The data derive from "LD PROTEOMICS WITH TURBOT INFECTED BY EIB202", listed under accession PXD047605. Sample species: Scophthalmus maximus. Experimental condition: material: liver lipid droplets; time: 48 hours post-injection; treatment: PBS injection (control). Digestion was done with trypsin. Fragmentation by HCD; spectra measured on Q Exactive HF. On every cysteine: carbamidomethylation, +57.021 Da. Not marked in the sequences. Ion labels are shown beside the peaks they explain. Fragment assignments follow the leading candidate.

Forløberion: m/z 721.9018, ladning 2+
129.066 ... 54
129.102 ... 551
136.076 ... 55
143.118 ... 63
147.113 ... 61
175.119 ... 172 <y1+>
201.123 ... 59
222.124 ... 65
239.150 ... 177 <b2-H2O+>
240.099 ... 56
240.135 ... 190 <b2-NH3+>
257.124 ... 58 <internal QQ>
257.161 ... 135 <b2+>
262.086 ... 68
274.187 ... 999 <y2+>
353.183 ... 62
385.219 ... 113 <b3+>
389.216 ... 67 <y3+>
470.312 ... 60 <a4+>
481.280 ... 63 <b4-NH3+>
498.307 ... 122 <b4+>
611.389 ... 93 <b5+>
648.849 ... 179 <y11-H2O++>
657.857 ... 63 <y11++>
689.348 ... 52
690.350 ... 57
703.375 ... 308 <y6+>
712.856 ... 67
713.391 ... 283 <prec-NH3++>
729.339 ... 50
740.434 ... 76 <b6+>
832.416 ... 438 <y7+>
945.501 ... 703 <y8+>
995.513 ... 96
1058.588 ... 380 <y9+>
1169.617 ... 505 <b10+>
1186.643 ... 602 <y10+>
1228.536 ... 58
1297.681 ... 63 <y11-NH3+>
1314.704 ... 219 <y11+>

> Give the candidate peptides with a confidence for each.
KQQILESQVDVR
Confidence: high
Close rivals: none found

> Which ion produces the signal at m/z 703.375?
The ion observed at m/z 703.375 is y6+. It represents the last 6 residues (SQVDVR), charge 1+.

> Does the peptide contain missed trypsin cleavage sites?
1 altogether: after K1.

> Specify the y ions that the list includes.
y1, y2, y3, y6, y7, y8, y9, y10 and y11.

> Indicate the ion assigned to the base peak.
The signal at m/z 274.187 corresponds to y2+, namely the last 2 residues (VR), charge 1+.